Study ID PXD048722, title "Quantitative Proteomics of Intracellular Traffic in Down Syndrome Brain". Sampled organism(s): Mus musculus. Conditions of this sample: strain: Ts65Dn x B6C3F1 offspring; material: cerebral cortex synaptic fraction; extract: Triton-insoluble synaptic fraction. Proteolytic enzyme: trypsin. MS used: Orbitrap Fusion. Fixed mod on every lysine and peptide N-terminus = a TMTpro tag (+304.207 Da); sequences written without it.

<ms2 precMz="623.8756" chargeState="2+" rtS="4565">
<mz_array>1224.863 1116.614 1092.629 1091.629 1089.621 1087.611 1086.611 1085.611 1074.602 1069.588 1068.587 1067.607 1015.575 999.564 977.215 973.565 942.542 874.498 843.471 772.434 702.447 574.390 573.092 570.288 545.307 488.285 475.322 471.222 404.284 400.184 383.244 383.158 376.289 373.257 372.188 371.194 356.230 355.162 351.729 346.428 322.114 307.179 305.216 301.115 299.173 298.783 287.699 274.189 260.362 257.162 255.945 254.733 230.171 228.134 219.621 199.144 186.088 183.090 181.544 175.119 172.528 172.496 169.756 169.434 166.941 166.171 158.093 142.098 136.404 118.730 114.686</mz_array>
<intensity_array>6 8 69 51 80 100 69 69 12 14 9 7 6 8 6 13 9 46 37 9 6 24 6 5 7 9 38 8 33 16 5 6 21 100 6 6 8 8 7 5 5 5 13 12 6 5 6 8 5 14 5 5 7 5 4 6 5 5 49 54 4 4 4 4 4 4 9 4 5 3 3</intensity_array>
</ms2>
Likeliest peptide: VAVQGDVVR [99%]
Calculated mass: 1245.7366 Da
Intensity explained: 40%
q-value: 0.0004
Source protein: Bifunctional glutamate/proline--tRNA ligase (Eprs1, Q8CGC7)
Position in protein: 757-765
Neutral mass: 1245.737 Da
What each peak is: {"158.093": "y(1)-NH3", "175.119": "y(1)", "257.162": "y(2)-NH3", "274.189": "y(2)", "299.173": "internal AVQ", "301.115": "internal QGD", "305.216": "cleaved tag", "356.230": "y(3)-NH3", "371.194": "internal GDVV", "373.257": "y(3)", "376.289": "a(1)", "400.184": "internal VQGD", "404.284": "b(1)", "475.322": "b(2)", "488.285": "y(4)", "545.307": "y(5)", "574.390": "b(3)", "702.447": "b(4)", "772.434": "y(7)", "843.471": "y(8)", "874.498": "b(6)", "973.565": "b(7)"}